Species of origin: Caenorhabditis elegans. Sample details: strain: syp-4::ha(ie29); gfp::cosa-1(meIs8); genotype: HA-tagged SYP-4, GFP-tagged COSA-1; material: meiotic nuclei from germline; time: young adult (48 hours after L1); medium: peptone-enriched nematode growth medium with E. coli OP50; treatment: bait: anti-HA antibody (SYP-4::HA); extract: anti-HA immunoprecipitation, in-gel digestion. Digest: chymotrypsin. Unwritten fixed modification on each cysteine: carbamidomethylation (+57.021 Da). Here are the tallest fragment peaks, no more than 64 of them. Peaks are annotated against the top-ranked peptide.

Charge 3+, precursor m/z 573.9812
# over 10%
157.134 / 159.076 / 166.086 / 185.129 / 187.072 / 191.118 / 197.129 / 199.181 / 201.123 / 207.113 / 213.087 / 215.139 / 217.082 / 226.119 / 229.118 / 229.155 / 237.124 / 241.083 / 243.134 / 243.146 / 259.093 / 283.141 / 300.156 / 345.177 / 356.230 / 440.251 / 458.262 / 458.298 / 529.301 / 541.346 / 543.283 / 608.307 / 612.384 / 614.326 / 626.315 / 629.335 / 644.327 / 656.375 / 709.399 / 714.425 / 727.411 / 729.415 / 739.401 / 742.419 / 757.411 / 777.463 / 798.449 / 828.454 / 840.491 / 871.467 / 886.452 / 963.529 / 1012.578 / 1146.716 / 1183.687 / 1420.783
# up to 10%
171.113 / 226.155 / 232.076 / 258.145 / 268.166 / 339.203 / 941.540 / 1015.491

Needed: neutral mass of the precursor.
Neutral mass: 1718.922 Da; formula: (m/z − 1.00728) × 3.

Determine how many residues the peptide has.
Residues: 16.

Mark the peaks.
157.134 internal AI-CO | 159.076 a2+ | 166.086 y1+ | 185.129 internal AI | 187.072 b2+ | 197.129 internal TI-H2O | 201.123 internal ID-CO | 215.139 internal TI | 229.118 internal ID | 237.124 y2+ | 243.146 internal KN | 300.156 b3+ | 345.177 internal DKT | 356.230 internal NKI | 458.262 internal IDKT | 543.283 b5+ | 626.315 b6-H2O+ | 644.327 b6+ | 729.415 a7+ | 739.401 b7-H2O+ | 757.411 b7+ | 777.463 y7+ | 828.454 b8+ | 963.529 y9+ | 1420.783 y13+

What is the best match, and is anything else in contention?
DAIDKTIADGKNKIAF
Probability correct: 99%
Other possibilities: nothing close

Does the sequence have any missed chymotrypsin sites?
Missed cleavages: none.